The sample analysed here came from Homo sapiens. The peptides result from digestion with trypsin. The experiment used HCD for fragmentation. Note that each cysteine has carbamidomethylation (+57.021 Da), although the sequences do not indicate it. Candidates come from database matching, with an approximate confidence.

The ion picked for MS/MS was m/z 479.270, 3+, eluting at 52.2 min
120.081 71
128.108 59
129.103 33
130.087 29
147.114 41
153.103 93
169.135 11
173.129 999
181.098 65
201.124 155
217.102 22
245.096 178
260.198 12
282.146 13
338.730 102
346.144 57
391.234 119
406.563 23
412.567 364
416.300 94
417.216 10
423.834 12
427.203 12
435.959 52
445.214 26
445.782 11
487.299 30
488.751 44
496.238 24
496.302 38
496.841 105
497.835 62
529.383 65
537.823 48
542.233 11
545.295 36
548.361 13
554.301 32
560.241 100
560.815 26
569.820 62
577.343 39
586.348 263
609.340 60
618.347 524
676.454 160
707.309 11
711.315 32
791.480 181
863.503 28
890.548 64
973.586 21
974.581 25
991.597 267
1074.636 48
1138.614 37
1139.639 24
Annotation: 147.114 [y1 +K], 260.198 [y2 +L], 416.300 [y3 +R], 529.383 [y4 +I], 676.454 [y5 +F], 338.730 [y5++], 791.480 [y6 +D], 890.548 [y7 +V], 445.782 [y7++], 991.597 [y8 +T], 496.302 [y8++], 569.820 [y9++ +M[Oxidation]], 618.347 [y10++ +P], 412.567 [y10+++], 201.124 [b2 +SI], 445.214 [b4 +PM[Oxidation]], 129.103 [y1-H2O], 130.087 [y1-NH3], 973.586 [y8-H2O], 487.299 [y8-H2O++], 1074.636 [y9-CH4SO], 537.823 [y9-CH4SO++], 560.815 [y9-H2O++], 586.348 [y10-CH4SO++], 609.340 [y10-H2O++], 427.203 [b4-H2O], 173.129 [a2], 417.216 [a4], 217.102 [int PM[Oxidation]-CO], 245.096 [int PM[Oxidation]], 346.144 [int PM[Oxidation]T], 560.241 [int PM[Oxidation]TVD], 707.309 [int PM[Oxidation]TVDF], 120.081 [immonium F], 974.581 [y8-H2O isotope]
Proposed peptide: SIPM[Oxidation]TVDFIRLK [high]
PTMs: oxidation on M4; Bond coverage: 10 of 11; Source protein: Hypoxanthine-guanine phosphoribosyltransferase (HPRT1, P00492); Position in protein: 92-103; Precursor neutral mass: 1434.788 Da